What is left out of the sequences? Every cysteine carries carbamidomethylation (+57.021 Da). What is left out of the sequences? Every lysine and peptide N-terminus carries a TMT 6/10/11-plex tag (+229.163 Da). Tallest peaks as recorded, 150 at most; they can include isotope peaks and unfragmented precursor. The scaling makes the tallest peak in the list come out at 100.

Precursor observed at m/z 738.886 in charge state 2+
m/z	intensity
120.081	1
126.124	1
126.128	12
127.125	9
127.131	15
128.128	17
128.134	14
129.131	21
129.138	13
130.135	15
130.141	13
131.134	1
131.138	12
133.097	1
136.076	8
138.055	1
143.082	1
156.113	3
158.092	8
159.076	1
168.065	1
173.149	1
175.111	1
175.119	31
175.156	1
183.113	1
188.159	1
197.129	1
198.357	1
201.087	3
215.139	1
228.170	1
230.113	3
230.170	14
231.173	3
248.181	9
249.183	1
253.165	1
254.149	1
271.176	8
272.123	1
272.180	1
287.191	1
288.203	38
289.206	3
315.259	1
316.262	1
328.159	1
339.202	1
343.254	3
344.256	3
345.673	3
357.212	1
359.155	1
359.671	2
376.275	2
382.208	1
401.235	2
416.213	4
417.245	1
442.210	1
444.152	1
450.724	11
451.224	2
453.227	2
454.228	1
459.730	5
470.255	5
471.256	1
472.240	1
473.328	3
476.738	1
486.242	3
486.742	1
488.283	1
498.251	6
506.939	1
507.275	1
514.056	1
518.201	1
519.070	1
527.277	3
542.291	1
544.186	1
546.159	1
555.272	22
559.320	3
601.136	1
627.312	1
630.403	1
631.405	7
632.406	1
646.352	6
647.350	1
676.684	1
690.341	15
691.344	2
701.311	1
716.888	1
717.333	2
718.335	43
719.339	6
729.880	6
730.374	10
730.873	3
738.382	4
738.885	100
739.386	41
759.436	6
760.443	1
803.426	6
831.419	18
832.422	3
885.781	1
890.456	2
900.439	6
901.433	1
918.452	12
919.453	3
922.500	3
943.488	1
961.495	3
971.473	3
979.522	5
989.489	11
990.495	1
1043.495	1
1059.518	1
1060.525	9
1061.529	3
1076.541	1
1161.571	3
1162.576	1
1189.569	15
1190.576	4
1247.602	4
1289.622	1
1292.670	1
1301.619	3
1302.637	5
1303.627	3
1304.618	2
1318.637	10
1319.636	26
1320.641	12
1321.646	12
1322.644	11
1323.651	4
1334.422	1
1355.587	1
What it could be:
1) D[Dehydrated]GNGYISAAELR (prob. 0.85)
Monoisotopic mass: 1475.7571 Da | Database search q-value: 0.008
Identified fragments: 175.119 -> y1, 288.203 -> y2, 417.245 -> y3, 488.283 -> y4, 559.320 -> y5, 646.352 -> y6, 759.436 -> y7, 922.500 -> y8, 979.522 -> y9, 498.251 -> b3, 555.272 -> b4, 718.335 -> b5, 831.419 -> b6, 918.452 -> b7, 989.489 -> b8, 1060.525 -> b9, 1189.569 -> b10, 158.092 -> y1-NH3, 271.176 -> y2-NH3, 542.291 -> y5-NH3, 1076.541 -> y10-NH3, 701.311 -> b5-NH3, 900.439 -> b7-H2O, 971.473 -> b8-H2O, 1043.495 -> b9-NH3, 470.255 -> a3, 527.277 -> a4, 690.341 -> a5, 803.426 -> a6, 890.456 -> a7, 961.495 -> a8, 1161.571 -> a10, 729.880 -> prec-H2O++, 730.374 -> prec-NH3++, 738.885 -> prec++, 143.082 -> int. AA, 159.076 -> int. SA, 201.087 -> int. AE, 230.113 -> int. SAA, 272.123 -> int. AAE, 359.155 -> int. SAAE, 136.076 -> imm(Y), 230.170 -> intact tag, 126.124 -> reporter ion, 126.128 -> reporter ion, 127.125 -> reporter ion, 127.131 -> reporter ion, 128.128 -> reporter ion, 128.134 -> reporter ion, 129.131 -> reporter ion, 129.138 -> reporter ion, 130.135 -> reporter ion, 130.141 -> reporter ion, 131.134 -> reporter ion, 131.138 -> reporter ion, 231.173 -> intact tag isotope, 272.180 -> y2-NH3 isotope, 289.206 -> y2 isotope, 471.256 -> a3 isotope, 647.350 -> y6 isotope, 691.344 -> a5 isotope, 719.339 -> b5 isotope, 730.873 -> prec-NH3++ isotope, 739.386 -> prec++ isotope, 760.443 -> y7 isotope, 832.422 -> b6 isotope, 919.453 -> b7 isotope, 990.495 -> b8 isotope, 1061.529 -> b9 isotope, 1162.576 -> a10 isotope, 1190.576 -> b10 isotope

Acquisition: Organism: Homo sapiens. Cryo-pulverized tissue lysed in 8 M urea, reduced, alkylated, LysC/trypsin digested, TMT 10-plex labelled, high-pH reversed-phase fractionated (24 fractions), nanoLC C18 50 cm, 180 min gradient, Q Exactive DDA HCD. Experimental condition: material: lung tissue; clinical group: never-smoker lung adenocarcinoma without EGFR or ALK alteration; extract: tryptic peptides, high-pH reversed-phase fraction, global proteome; fraction: 21. The peptides come from proteins digested with trypsin. Run on Q Exactive, fragmented with HCD.